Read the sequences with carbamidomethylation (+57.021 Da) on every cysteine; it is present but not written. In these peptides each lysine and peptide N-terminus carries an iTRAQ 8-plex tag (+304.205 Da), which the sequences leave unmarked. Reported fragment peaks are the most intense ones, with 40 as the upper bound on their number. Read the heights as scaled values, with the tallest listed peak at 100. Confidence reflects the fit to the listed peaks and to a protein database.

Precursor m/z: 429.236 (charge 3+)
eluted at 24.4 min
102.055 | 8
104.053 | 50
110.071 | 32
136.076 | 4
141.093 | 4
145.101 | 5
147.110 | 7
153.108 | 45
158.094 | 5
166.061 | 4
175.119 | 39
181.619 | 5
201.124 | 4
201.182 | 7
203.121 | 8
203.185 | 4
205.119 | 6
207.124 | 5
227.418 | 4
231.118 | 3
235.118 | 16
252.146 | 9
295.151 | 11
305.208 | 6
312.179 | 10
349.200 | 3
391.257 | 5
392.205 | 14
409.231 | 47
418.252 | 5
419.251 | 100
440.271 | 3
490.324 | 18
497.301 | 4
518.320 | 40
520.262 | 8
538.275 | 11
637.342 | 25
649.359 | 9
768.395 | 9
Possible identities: {"NVMVEPHR": "confident, 99%"}
Formula: C48[13C]7H92N17[15N]O15S
Calculated monoisotopic mass: 1284.6915 Da
Share of listed intensity explained: 79%
Backbone bonds with an ion: 7 of 7
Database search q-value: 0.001
Protein match: Fibrillarin (FBL, A0A452FJT7)
Protein's organism: Capra hircus
Peaks accounted for:
- imm. E, 102.055
- imm. M, 104.053
- imm. H, 110.071
- y1-NH3, 158.094
- y1, 175.119
- internal-VM-CO, 203.121
- y3++, 205.119
- internal-PH-CO, 207.124
- internal-VM, 231.118
- internal-PH, 235.118
- y2-NH3, 295.151
- y2, 312.179
- a1, 391.257
- y3-NH3, 392.205
- y3, 409.231
- b1, 419.251
- a2, 490.324
- b2, 518.320
- y4-H2O, 520.262
- y4, 538.275
- y5, 637.342
- b3, 649.359
- y6, 768.395

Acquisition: Sample organism: Capra hircus. Ovarian proteins extracted, trypsin digested, iTRAQ labelled and pooled; Easy-nLC 1200 C18 nano-LC (60 min gradient) coupled to Orbitrap Exploris 480, nano-ESI positive, data-dependent acquisition with HCD. Experimental condition: strain: Anhui white goat; material: ovary; itraq mix: prepubertal and pubertal ovaries. The proteins underwent trypsin digestion.